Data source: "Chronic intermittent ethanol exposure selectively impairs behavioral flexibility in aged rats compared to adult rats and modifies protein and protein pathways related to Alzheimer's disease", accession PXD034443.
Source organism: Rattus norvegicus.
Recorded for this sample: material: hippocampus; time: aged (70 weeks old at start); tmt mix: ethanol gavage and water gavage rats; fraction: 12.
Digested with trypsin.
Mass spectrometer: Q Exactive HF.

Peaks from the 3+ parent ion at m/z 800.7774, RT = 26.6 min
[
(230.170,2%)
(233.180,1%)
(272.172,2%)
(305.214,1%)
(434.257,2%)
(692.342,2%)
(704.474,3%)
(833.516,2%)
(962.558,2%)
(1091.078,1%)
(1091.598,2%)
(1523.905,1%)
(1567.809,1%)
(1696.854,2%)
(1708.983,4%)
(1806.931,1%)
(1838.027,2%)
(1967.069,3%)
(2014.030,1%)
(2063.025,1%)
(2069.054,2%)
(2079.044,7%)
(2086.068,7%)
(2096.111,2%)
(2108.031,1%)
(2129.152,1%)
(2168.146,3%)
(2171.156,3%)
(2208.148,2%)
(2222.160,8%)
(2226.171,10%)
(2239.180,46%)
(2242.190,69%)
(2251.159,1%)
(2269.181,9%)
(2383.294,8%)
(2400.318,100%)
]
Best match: [TMTpro]-EEEGQK[TMTpro]EEEK[TMTpro]PR (confidence 90%)
Calculated mass: 2399.3114 Da | Share of listed intensity explained: 41% | Bonds covered: 9 of 11 | Protein match: PC4 and SFRS1-interacting protein (Psip1, Q812D1) | Species: Rattus norvegicus | Neutral mass: 2399.310 Da | Residues whose order the peaks leave open: G4-Q5, P11-R12
Fragment annotation:
[
(230.170,2%) <none>
(233.180,1%) <none>
(272.172,2%) <y2>
(305.214,1%) <whole tag>
(434.257,2%) <b1>
(692.342,2%) <b3>
(704.474,3%) <y3>
(833.516,2%) <y4>
(962.558,2%) <y5>
(1091.078,1%) <none>
(1091.598,2%) <y6>
(1523.905,1%) <y7>
(1567.809,1%) <b8>
(1696.854,2%) <b9>
(1708.983,4%) <y9>
(1806.931,1%) <none>
(1838.027,2%) <y10>
(1967.069,3%) <y11>
(2014.030,1%) <none>
(2063.025,1%) <none>
(2069.054,2%) <none>
(2079.044,7%) <none>
(2086.068,7%) <none>
(2096.111,2%) <none>
(2108.031,1%) <none>
(2129.152,1%) <b10>
(2168.146,3%) <none>
(2171.156,3%) <none>
(2208.148,2%) <none>
(2222.160,8%) <none>
(2226.171,10%) <none>
(2239.180,46%) <none>
(2242.190,69%) <none>
(2251.159,1%) <none>
(2269.181,9%) <none>
(2383.294,8%) <none>
(2400.318,100%) <prec>
]